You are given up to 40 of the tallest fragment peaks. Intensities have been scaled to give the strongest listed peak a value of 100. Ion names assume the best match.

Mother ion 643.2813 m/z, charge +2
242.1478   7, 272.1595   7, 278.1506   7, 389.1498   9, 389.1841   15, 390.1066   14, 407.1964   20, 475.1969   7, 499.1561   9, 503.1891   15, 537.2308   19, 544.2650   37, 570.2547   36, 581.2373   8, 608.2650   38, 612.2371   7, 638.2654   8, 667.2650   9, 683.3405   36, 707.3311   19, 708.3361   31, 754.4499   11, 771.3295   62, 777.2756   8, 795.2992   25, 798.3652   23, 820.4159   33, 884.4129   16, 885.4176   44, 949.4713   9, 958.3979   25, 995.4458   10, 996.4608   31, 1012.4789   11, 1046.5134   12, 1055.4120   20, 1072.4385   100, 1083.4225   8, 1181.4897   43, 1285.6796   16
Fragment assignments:
  278.1506 y2
  407.1964 y3
  570.2547 y4
  683.3405 y5
  798.3652 y6
  958.3979 y7
  1072.4385 y8
  389.1841 y3-H2O
  1055.4120 y8-NH3
  389.1498 int(C(cam)DL)
  390.1066 int(NC(cam)D)
  503.1891 int(NC(cam)DL)
Peptide: NVNC(cam)DLYEMK (almost certain)
Modified residues: carbamidomethylation on C4 | Molecular formula: C53H84N14O19S2 | Calculated monoisotopic mass: 1284.5479 Da | Precursor mass error: +0.1 ppm | Share of listed intensity explained: 37% | Cleavages seen: 7 of 9 | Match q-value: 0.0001 | Stretches of unproven order: N1-V2, M9-K10
Further peaks fit a co-eluting peptide: SALQLYADQM(ox)K, 2+, precursor 642.32. Ions: b3 272.1595, y4 537.2308, y5 608.2650, y6 771.3295, y7 884.4129

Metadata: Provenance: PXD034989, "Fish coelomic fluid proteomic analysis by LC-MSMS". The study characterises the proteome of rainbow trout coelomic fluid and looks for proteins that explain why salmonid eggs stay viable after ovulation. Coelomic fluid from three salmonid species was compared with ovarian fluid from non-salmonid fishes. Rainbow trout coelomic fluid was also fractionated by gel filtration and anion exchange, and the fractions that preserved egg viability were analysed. Protein digestion was performed with trypsin. Data acquired on timsTOF Pro.